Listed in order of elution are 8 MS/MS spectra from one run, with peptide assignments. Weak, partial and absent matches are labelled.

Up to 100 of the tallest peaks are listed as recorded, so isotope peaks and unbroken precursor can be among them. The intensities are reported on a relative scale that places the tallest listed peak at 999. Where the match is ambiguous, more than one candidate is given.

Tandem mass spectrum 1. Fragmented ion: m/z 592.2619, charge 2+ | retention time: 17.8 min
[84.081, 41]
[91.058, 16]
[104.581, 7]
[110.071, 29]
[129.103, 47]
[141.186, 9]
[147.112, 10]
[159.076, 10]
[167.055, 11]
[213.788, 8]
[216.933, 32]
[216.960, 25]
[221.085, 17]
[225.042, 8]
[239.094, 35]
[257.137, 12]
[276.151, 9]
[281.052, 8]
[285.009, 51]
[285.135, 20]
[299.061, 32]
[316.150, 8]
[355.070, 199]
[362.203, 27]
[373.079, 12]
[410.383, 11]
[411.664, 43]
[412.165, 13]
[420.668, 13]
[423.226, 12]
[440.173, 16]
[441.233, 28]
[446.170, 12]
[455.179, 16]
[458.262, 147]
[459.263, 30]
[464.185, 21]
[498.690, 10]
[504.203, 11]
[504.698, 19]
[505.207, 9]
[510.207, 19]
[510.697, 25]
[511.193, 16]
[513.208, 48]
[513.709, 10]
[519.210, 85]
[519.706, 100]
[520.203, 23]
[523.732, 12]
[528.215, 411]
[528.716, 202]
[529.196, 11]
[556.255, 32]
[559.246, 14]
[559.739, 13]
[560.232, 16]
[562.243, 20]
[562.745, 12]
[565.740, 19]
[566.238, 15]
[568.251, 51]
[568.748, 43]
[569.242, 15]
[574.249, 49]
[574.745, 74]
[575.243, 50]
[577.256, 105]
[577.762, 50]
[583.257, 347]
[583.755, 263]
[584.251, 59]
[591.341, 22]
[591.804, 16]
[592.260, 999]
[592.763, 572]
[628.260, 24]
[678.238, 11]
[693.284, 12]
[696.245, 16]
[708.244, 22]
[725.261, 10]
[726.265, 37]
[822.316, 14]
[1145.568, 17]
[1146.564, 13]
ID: HFRDVESQK with a calcium ion in place of two protons (+37.947 Da); the site is not settled (confidence 0.90)
Ions assigned: immonium K-NH3 = 84.081; immonium H = 110.071; y1-H2O = 129.103; y1 = 147.112; a2 = 257.137; b2 = 285.135; y3 = 362.203; b6^2 = 411.664; b6^2 13C = 412.165; b3-H2O = 423.226; b3 = 441.233; b7-H2O^2 = 446.170; b7^2 = 455.179; b8-H2O^2 = 510.207; b8-NH3^2 = 510.697; b8^2 = 519.210; y8^2 = 523.732; y4 = 529.196; b4 = 556.255; prec-H2O^2 = 583.257; prec-H2O^2 13C = 583.755; prec-H2O^2 13C2 = 584.251; prec^2 = 592.260; prec^2 13C = 592.763; y5 = 628.260; y6-NH3 = 726.265; b6 = 822.316

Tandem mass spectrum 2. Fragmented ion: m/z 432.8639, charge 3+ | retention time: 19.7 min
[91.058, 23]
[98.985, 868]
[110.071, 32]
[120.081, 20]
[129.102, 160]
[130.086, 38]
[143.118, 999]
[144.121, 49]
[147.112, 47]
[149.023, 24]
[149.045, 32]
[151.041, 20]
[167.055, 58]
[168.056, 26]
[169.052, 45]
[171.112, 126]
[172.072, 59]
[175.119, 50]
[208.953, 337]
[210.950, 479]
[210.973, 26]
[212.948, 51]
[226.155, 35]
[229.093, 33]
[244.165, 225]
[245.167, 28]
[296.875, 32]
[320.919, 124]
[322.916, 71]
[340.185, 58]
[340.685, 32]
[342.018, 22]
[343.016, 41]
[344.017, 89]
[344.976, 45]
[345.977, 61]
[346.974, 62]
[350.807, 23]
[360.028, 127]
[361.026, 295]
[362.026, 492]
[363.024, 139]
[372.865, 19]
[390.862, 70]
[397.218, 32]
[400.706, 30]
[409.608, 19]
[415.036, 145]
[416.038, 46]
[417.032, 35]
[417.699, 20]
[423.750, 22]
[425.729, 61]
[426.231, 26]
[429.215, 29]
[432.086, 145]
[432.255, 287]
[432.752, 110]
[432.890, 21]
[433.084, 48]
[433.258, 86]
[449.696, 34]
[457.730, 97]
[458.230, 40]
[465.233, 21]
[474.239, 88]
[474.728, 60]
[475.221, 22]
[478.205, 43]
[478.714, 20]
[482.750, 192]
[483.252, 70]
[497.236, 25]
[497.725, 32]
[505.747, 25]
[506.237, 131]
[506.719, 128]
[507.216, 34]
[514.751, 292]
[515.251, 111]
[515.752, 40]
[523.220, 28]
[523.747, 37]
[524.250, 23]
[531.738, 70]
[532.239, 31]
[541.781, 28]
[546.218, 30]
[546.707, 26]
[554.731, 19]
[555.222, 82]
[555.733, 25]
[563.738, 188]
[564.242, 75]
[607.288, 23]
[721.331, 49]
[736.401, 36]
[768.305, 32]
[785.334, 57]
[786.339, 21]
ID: GINGGPSRM[+15.9949]S[+79.9663]PK (confidence 0.80) / GINGGPS[+79.9663]RM[+15.9949]SPK (confidence 0.15)
Ions assigned under the best match: y1-H2O = 129.102; y1-NH3 = 130.086; a2 = 143.118; a2 13C = 144.121; y1 = 147.112; b2 = 171.112; y2-H2O = 226.155; int NGG = 229.093; y2 = 244.165; y2 13C = 245.167; y7-H3PO4^2 = 400.706; y7-CH4SO^2 = 417.699; y8-H3PO4^2 = 429.215; y7^2 = 449.696; y9-H3PO4^2 = 457.730; y9-H3PO4^2 13C = 458.230; y8^2 = 478.205; y9^2 = 506.719; y9^2 13C = 507.216; y10-H3PO4^2 = 514.751; y10-H3PO4^2 13C = 515.251; y10-H3PO4^2 13C2 = 515.752; y10-CH4SO^2 = 531.738; y10-CH4SO^2 13C = 532.239; y10-H2O^2 = 554.731; y10-NH3^2 = 555.222; y10^2 = 563.738; y10^2 13C = 564.242

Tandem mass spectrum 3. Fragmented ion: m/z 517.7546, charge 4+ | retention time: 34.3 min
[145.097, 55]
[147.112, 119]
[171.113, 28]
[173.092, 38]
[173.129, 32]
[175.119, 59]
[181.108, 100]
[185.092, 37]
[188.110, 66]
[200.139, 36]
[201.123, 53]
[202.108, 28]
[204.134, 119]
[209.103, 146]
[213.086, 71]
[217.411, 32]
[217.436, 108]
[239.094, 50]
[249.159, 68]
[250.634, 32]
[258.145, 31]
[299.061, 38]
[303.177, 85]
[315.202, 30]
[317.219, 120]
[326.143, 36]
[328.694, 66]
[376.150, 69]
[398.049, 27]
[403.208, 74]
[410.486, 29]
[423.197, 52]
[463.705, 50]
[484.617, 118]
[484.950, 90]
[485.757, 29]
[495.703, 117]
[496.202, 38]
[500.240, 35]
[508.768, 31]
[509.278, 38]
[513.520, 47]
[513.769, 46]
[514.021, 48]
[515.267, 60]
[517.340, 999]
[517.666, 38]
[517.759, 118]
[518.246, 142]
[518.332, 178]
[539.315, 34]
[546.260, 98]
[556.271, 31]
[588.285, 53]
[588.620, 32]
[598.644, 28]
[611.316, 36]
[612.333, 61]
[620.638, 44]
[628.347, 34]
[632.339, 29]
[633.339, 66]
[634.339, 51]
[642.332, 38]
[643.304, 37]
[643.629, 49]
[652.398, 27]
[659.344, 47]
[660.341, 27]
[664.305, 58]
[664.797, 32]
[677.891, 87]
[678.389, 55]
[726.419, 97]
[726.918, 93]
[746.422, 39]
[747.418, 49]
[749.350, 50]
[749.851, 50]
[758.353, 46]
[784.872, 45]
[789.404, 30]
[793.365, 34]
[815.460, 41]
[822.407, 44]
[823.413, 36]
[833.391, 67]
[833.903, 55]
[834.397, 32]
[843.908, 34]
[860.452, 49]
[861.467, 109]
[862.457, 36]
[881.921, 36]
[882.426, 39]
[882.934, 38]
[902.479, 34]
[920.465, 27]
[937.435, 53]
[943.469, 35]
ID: HAPPPAAVNGQPPPEPSAPAK, carrying a calcium ion in place of two protons (+37.947 Da) at an undetermined site (confidence 0.90)
Ions assigned: y1 = 147.112; a2 = 181.108; y2-H2O = 200.139; y2-NH3 = 201.123; b4^2 = 202.108; b2 = 209.103; b5^2 = 250.634; y3 = 315.202; b4 = 403.208; b7 = 642.332; y13^2 = 664.305; y15^2 = 749.350; y15^2 13C = 749.851; y16^2 = 784.872; y17^2 = 833.391; y18^2 = 881.921; y18^2 13C = 882.426; y18^2 13C2 = 882.934

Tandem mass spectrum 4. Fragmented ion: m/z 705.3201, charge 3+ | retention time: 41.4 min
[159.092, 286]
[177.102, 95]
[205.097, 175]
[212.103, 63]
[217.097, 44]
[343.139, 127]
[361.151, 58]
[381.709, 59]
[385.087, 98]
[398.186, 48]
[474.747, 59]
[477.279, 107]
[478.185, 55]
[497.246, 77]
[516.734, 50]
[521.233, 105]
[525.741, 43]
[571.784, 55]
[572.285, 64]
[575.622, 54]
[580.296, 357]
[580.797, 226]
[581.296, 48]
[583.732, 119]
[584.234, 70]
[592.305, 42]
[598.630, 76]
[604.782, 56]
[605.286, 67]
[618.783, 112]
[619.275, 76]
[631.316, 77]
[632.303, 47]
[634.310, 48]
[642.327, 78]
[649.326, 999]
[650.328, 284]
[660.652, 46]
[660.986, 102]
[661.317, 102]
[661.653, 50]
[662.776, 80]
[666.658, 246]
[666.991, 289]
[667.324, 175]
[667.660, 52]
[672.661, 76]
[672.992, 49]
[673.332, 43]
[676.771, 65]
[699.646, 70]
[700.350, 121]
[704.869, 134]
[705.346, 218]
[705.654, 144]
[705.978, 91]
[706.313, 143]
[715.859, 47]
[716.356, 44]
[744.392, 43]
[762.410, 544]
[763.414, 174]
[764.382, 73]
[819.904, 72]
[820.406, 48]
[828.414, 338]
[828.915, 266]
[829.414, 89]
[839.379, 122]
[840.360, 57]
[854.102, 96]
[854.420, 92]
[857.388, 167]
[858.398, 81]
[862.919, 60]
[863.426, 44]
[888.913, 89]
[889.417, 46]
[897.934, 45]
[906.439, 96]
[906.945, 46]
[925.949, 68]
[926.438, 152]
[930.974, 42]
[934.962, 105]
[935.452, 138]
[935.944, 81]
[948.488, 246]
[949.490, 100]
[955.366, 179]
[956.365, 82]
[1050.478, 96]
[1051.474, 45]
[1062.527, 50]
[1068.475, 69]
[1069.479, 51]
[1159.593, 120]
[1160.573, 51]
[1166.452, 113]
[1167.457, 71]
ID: FGSS[+79.9663]PQRDPNWIGDRSSK (confidence 0.98)
Ions assigned: immonium W = 159.092; a2 = 177.102; b2 = 205.097; int PN = 212.103; b4-H3PO4 = 361.151; y7^2 = 381.709; y8^2 = 474.747; y4 = 477.279; b8^2 = 478.185; int PQRD = 497.246; y10-NH3^2 = 571.784; y10-NH3^2 13C = 572.285; y10^2 = 580.296; y10^2 13C = 580.797; y10^2 13C2 = 581.296; b10^2 = 583.732; b10^2 13C = 584.234; y5 = 592.305; y6-H2O = 631.316; y6-NH3 = 632.303; y6 = 649.326; y6 13C = 650.328; prec-H3PO4^3 = 672.661; prec-H3PO4^3 13C = 672.992; prec-H3PO4^3 13C2 = 673.332; b11^2 = 676.771; prec-NH3^3 = 699.646; y12^2 = 715.859; y12^2 13C = 716.356; y7-H2O = 744.392; y7 = 762.410; y7 13C = 763.414; y14-NH3^2 = 819.904; y14-NH3^2 13C = 820.406; y14^2 = 828.414; y14^2 13C = 828.915; y14^2 13C2 = 829.414; b8-H3PO4 = 857.388; b8-H3PO4 13C = 858.398; y15-H3PO4^2 = 862.919; y15-H3PO4^2 13C = 863.426; y16-H3PO4^2 = 906.439; y16-H3PO4^2 13C = 906.945; y8 = 948.488; y8 13C = 949.490; b8 = 955.366; b8 13C = 956.365; y9 = 1062.527; b10-H3PO4 = 1068.475; b10-H3PO4 13C = 1069.479; y10 = 1159.593; b10 = 1166.452; b10 13C = 1167.457

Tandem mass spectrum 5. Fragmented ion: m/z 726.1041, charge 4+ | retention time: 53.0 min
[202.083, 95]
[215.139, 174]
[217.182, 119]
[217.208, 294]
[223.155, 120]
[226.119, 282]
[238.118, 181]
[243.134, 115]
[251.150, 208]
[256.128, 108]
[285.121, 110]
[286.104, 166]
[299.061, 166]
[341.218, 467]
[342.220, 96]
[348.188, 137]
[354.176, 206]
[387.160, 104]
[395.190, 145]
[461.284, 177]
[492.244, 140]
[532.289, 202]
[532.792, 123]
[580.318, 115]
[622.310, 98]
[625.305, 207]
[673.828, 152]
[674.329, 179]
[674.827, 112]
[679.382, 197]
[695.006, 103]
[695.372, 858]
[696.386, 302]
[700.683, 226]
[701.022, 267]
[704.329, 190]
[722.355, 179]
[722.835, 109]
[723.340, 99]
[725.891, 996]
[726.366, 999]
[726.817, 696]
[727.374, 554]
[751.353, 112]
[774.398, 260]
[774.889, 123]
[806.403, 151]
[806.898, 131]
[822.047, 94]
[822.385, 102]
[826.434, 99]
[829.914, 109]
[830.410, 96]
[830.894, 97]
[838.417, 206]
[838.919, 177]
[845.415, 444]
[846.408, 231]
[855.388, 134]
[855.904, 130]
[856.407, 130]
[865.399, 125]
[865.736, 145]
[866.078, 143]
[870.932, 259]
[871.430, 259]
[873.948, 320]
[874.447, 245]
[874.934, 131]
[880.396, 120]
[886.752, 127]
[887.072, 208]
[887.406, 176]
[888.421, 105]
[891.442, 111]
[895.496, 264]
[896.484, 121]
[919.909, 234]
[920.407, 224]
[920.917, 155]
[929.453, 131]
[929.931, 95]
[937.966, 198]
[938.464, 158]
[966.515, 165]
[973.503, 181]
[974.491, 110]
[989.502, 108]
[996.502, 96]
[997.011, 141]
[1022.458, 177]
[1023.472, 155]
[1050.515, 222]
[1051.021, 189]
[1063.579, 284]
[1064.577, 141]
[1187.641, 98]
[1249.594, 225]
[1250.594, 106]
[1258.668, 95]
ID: HLEELEEKS[+79.9663]ATPPPAEPASLPQEPPK (confidence 0.50) / HLEELEEKSAT[+79.9663]PPPAEPASLPQEPPK (confidence 0.45)
Ions assigned under the best match: a2 = 223.155; int PAS-H2O = 238.118; b2 = 251.150; int PAS = 256.128; y3 = 341.218; y3 13C = 342.220; y6^2 = 348.188; int PPAE = 395.190; int PPPAE = 492.244; y10^2 = 532.289; y10^2 13C = 532.792; y5-H2O = 580.318; b5 = 622.310; b11-H3PO4^2 = 625.305; b12-H3PO4^2 = 673.828; b12-H3PO4^2 13C = 674.329; b12-H3PO4^2 13C2 = 674.827; y6 = 695.372; b13-H3PO4^2 = 722.355; b12^2 = 722.835; b12^2 13C = 723.340; b6 = 751.353; b15-H3PO4^2 = 806.403; b15-H3PO4^2 13C = 806.898; b15^2 = 855.388; b16-H3PO4^2 = 870.932; b16-H3PO4^2 13C = 871.430; b7 = 880.396; b24^3 = 886.752; y8 = 895.496; b16^2 = 919.909; b16^2 13C = 920.407; b16^2 13C2 = 920.917; y9 = 966.515; y10 = 1063.579; y10 13C = 1064.577; b11-H3PO4 = 1249.594; b11-H3PO4 13C = 1250.594

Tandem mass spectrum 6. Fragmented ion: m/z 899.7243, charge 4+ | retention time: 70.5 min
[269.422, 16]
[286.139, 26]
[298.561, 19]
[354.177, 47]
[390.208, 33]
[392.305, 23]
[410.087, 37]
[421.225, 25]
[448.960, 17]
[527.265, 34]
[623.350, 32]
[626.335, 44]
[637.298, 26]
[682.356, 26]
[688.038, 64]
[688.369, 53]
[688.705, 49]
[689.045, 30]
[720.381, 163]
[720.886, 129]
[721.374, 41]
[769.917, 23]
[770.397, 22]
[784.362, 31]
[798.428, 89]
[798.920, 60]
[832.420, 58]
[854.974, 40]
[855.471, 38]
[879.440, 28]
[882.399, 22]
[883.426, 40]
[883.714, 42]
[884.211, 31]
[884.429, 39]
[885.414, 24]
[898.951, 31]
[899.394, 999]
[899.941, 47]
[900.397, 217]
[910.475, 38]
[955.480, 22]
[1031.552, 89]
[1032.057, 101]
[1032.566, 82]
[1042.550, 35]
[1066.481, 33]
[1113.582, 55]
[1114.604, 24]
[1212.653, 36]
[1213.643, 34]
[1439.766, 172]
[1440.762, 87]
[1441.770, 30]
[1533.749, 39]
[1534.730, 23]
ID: LEGEFKQPIAVSSM[+15.9949]PQQIGVPTSSLTQVVHSAGR with an M+1 precursor (confidence 0.90)
Ions assigned: int PTS = 286.139; int PQQ = 354.177; y4 = 390.208; y5 = 527.265; int PQQIGV = 623.350; y6 = 626.335; y20^3 = 688.038; y20^3 13C = 688.369; y20^3 13C2 = 688.705; y20^3 13C3 = 689.045; y14^2 = 720.381; y14^2 13C = 720.886; y15^2 = 769.917; y16^2 = 798.428; b7 = 832.420; y17^2 = 854.974; y17^2 13C = 855.471; y18-NH3^2 = 910.475; y20^2 = 1031.552; y20^2 13C = 1032.057; y20^2 13C2 = 1032.566; b9 = 1042.550; b10 = 1113.582; b11 = 1212.653; y14 = 1439.766; y14 13C = 1440.762; y14 13C2 = 1441.770; b14 = 1533.749

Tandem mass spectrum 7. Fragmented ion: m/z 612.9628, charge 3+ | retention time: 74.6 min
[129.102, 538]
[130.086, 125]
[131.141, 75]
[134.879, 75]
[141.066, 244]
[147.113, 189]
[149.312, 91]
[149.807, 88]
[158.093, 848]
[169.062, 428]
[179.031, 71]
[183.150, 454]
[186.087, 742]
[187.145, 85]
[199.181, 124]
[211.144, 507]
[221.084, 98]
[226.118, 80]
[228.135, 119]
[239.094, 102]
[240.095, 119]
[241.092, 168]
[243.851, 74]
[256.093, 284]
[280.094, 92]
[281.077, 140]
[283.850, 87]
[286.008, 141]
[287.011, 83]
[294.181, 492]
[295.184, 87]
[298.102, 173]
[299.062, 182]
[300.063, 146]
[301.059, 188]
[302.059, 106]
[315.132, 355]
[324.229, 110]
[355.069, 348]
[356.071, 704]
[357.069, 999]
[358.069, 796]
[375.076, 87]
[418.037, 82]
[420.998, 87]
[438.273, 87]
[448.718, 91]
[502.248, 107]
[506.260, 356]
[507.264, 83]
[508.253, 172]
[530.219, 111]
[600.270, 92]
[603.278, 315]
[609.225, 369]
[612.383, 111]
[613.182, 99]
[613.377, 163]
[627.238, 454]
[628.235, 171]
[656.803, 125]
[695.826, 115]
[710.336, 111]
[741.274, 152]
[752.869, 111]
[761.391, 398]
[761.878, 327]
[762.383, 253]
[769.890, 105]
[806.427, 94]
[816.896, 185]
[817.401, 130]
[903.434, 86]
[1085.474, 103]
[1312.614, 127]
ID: NAEPLINLDVNNPDFK with an aluminium ion in place of three protons (+23.958 Da) (unlocalised) (confidence 0.90)
Ions assigned: y1-H2O = 129.102; y1-NH3 = 130.086; y1 = 147.113; a2 = 158.093; b2-NH3 = 169.062; b2 = 186.087; y2 = 294.181; y2 13C = 295.184; b3-NH3 = 298.102; b3 = 315.132; int PLI = 324.229; int PLIN = 438.273; y4 = 506.260; y4 13C = 507.264; y13^3 = 508.253; y10^2 = 600.270; y5-NH3 = 603.278; y11^2 = 656.803; y13-H2O^2 = 752.869; y13^2 = 761.878; y13^2 13C = 762.383; y9 = 1085.474; y11 = 1312.614

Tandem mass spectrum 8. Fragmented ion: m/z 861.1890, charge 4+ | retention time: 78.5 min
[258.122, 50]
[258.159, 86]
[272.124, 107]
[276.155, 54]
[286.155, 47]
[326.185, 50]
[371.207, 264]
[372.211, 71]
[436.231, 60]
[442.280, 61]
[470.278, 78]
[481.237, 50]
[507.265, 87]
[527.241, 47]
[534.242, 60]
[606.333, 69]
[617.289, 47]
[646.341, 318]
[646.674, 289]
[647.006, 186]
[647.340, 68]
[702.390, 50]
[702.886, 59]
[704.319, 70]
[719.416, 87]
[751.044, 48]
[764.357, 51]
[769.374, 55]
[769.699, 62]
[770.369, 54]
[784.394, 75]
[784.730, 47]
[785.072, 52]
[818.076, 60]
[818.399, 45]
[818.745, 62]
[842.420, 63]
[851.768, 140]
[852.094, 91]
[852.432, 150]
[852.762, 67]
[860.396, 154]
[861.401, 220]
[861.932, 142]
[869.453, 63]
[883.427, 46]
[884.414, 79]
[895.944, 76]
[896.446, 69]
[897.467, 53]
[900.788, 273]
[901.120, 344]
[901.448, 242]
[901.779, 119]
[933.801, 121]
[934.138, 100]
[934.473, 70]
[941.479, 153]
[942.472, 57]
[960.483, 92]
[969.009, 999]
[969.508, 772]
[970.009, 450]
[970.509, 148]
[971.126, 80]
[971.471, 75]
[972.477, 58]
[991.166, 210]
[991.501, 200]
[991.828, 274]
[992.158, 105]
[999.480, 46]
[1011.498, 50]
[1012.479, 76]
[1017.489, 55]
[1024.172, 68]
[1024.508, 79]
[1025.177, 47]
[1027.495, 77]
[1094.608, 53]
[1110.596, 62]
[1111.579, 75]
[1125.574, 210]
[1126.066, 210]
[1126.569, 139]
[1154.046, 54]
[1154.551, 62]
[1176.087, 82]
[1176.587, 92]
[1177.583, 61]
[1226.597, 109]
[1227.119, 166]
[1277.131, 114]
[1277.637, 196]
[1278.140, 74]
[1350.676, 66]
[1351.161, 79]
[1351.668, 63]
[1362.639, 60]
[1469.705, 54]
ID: LAWVGDVFTTTPTDPRPLTSPLRQAADEEEK with an M+1 precursor (confidence 0.90)
Ions assigned: int AW = 258.122; int WV-CO = 258.159; int VGD = 272.124; y2 = 276.155; int WV = 286.155; b3 = 371.207; b3 13C = 372.211; a4 = 442.280; b4 = 470.278; y4 = 534.242; y17^3 = 646.341; y17^3 13C = 646.674; y17^3 13C2 = 647.006; y17^3 13C3 = 647.340; y21^3 = 784.394; y21^3 13C = 784.730; y22^3 = 818.076; y15^2 = 842.420; y23^3 = 851.768; y24^3 = 900.788; y24^3 13C = 901.120; y24^3 13C2 = 901.448; y24^3 13C3 = 901.779; y25^3 = 933.801; y25^3 13C = 934.138; y25^3 13C2 = 934.473; y17-NH3^2 = 960.483; y17^2 = 969.009; y17^2 13C = 969.508; y17^2 13C2 = 970.009; y17^2 13C3 = 970.509; y27^3 = 991.166; y27^3 13C = 991.501; y27^3 13C2 = 991.828; y27^3 13C3 = 992.158; y28^3 = 1024.172; y28^3 13C = 1024.508; y20^2 = 1125.574; y20^2 13C = 1126.066; y20^2 13C2 = 1126.569; y21^2 = 1176.087; y21^2 13C = 1176.587; y22^2 = 1226.597; y23^2 = 1277.131; y23^2 13C = 1277.637; y23^2 13C2 = 1278.140; y24^2 = 1350.676

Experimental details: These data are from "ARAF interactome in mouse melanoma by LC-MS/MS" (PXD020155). The sample under study is from Mus musculus. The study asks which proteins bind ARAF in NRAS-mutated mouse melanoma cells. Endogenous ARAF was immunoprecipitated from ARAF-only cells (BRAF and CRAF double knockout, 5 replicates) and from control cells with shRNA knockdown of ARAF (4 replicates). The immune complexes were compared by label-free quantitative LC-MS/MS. Experimental condition: strain: NRAS-mutated mouse melanoma cells; material: cultured melanoma cells; medium: HAM F-12 with 10% fetal bovine serum; extract: anti-ARAF immunoprecipitation, on-bead tryptic digest. Enzyme: trypsin. How were the spectra acquired? On Q Exactive HF-X, using HCD.